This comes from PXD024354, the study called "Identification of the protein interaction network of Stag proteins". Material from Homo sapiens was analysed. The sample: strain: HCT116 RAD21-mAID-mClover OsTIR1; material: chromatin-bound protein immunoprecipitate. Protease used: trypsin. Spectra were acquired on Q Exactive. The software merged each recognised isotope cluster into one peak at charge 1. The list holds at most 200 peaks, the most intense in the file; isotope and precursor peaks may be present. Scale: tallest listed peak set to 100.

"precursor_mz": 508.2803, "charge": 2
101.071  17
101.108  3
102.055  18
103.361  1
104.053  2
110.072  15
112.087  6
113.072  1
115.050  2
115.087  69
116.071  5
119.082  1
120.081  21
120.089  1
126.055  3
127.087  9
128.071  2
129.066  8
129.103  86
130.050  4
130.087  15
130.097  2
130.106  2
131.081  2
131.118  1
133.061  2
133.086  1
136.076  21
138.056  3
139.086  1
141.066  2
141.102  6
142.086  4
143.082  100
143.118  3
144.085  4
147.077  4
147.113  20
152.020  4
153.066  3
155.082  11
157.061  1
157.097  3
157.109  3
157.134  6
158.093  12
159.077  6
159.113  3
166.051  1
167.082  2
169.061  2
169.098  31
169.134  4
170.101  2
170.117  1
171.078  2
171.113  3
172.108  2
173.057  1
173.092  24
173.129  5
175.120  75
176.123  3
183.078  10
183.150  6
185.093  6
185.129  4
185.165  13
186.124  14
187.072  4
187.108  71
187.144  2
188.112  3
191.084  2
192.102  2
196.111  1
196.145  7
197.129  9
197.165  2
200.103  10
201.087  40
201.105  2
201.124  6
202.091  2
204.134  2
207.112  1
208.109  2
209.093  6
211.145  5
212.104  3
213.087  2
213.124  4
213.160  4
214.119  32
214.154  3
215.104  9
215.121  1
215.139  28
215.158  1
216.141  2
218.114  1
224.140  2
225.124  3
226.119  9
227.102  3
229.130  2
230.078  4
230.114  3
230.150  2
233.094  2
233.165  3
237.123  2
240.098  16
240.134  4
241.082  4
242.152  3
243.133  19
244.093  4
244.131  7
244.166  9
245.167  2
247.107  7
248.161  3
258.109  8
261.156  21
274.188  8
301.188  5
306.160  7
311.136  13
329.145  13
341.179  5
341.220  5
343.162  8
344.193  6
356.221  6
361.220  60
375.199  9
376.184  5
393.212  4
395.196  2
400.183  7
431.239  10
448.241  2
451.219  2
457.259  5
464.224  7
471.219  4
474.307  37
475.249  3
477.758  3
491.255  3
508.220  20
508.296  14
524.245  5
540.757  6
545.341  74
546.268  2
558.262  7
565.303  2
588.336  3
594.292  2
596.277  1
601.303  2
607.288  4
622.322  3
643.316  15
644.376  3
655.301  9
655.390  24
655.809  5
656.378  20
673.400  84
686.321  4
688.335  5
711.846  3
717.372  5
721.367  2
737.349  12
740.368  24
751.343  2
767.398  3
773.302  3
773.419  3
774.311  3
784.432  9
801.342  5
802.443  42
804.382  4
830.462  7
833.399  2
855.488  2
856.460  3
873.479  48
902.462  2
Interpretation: AAAEQAISVR (99%)
Mods: none | Elemental formula: C42H74N14O15 | Intensity explained: 57% | Bonds covered: 8 of 9 | Measured neutral mass: 1014.546 Da | Residues the ladder does not order: none
Marked peaks: 101.071 [Imm-Q] | 102.055 [Imm-E] | 112.087 [Imm-R-NH3] | 115.087 [a2] | 143.082 [b2] | 144.085 [b2 iso1] | 157.109 [y1-H2O] | 157.134 [AI-CO internal] | 158.093 [y1-NH3] | 159.113 [SV-CO internal] | 169.098 [SV-H2O internal] | 170.101 [SV-H2O internal iso1] | 172.108 [QA-CO internal] | 173.092 [AE-CO internal] | 173.129 [IS-CO internal] | 175.120 [y1] | 176.123 [y1 iso1] | 183.078 [AE-H2O internal] | 185.129 [AI internal] | 186.124 [a3] | 187.108 [SV internal] | 188.112 [SV internal iso1] | 196.111 [b3-H2O] | 200.103 [QA internal] | 201.087 [AE internal] | 201.105 [QA internal iso1] | 201.124 [IS internal] | 202.091 [AE internal iso1] | 214.119 [b3] | 215.121 [b3 iso1] | 230.114 [EQ-CO internal] | 240.098 [EQ-H2O internal] | 258.109 [EQ internal] | 274.188 [y2] | 311.136 [AEQ-H2O internal] | 329.145 [AEQ internal] | 343.162 [b4] | 344.193 [y3-NH3] | 361.220 [y3] | 393.212 [y7-NH3^2+] | 400.183 [AAEQ internal] | 471.219 [b5] | 474.307 [y4] | 524.245 [b6-H2O] | 545.341 [y5] | 655.390 [y6-H2O] | 656.378 [y6-NH3] | 673.400 [y6] | 784.432 [y7-H2O] | 802.443 [y7] | 856.460 [y8-NH3] | 873.479 [y8]